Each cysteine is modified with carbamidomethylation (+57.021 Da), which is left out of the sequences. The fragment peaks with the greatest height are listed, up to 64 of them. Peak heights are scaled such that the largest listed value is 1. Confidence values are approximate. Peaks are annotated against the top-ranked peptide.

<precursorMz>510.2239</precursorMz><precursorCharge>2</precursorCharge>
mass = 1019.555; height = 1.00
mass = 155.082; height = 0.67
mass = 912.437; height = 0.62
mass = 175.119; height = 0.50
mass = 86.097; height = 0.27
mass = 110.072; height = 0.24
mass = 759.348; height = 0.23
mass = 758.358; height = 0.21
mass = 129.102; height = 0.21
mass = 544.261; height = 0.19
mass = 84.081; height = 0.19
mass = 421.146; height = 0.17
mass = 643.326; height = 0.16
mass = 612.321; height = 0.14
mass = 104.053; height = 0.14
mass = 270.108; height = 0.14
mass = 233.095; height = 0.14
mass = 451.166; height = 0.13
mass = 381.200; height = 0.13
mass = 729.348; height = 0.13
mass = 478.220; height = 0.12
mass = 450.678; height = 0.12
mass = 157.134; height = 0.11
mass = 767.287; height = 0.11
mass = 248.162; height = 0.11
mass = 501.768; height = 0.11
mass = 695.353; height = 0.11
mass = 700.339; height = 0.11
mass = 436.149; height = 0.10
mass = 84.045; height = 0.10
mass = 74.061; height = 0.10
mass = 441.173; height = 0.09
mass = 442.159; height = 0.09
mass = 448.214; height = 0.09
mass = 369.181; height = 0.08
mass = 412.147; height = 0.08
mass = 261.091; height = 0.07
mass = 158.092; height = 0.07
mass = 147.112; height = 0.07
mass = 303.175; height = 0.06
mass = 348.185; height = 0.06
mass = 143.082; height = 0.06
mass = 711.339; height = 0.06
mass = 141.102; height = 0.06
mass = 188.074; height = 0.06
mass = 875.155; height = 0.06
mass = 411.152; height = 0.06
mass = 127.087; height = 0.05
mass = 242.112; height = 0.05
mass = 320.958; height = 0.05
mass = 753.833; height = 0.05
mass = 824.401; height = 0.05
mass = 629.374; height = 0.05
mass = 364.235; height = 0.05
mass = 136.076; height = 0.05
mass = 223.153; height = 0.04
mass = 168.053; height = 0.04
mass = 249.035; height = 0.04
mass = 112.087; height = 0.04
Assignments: 74.061 = immonium T, 84.045 = immonium E-H2O, 104.053 = immonium M, 110.072 = immonium H, 112.087 = immonium R-NH3, 158.092 = y1-NH3, 175.119 = y1, 233.095 = a2, 261.091 = b2, 303.175 = y2, 612.321 = y5, 695.353 = y6-CH4SO, 824.401 = y7-CH4SO
First choice: MEM[Oxidation]THAQR
Probability correct: 98%
Elemental formula: C39H66N14O14S2 | Monoisotopic mass: 1018.4324 Da | Mass error: +0.8 ppm | Intensity explained: 21% | Cleavages seen: 4 of 7 | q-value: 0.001 | Precursor neutral mass: 1018.433 Da

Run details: This sample is of Enterobacter cloacae origin. Conditions of this sample: strain: ATCC 23355; material: cell lysate; extract: streptavidin enrichment of click-labelled proteins. Enzymatic digestion was performed using trypsin. Measured on Q Exactive Plus. Processing: isotope clusters collapsed and converted to charge 1; other peaks left as measured.